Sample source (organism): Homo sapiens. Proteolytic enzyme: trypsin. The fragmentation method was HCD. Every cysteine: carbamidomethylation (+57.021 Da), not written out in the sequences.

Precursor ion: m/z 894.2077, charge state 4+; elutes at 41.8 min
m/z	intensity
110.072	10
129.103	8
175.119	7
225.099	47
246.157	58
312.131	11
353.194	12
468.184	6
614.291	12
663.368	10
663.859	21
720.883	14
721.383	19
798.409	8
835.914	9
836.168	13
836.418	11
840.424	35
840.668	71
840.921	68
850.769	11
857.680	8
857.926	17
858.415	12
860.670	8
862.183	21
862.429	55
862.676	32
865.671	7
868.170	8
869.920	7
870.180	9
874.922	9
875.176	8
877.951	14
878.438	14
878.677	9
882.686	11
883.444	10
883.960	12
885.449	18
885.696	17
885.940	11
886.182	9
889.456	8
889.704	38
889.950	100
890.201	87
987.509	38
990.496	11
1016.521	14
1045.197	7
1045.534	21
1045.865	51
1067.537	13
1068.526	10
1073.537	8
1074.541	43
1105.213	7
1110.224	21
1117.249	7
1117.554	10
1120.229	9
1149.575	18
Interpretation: KSHSSSPQSVLWNRPQPSEDRLPSQQ(deam)GLAEAR
Chance of being right: 40%
Alternative assignments: KSHSSSPQSVLWNRPQPSEDRLPSQ(deam)QGLAEAR (35%)
Peak annotations for the first candidate: {"y1": 175.119, "y2": 246.157, "y12^2": 663.859, "y13^2": 721.383, "y16^2": 877.951, "y18^2": 990.496, "y26^3": 987.509, "y27^3": 1016.521, "y28^3": 1045.534, "y29^3": 1074.541, "y30^3": 1120.229, "y30^4": 840.424, "y31^4": 862.183, "b3": 353.194, "b6": 614.291, "b30^3": 1110.224, "precursor-18^4": 889.704, "precursor-17^4": 889.950, "internal SHS": 312.131, "immonium H": 110.072, "y30^4 13C": 840.668, "y30^4 13C2": 840.921, "y31^4 13C": 862.429, "y31^4 13C2": 862.676, "precursor-17^4 13C": 890.201, "y28^3 13C": 1045.865}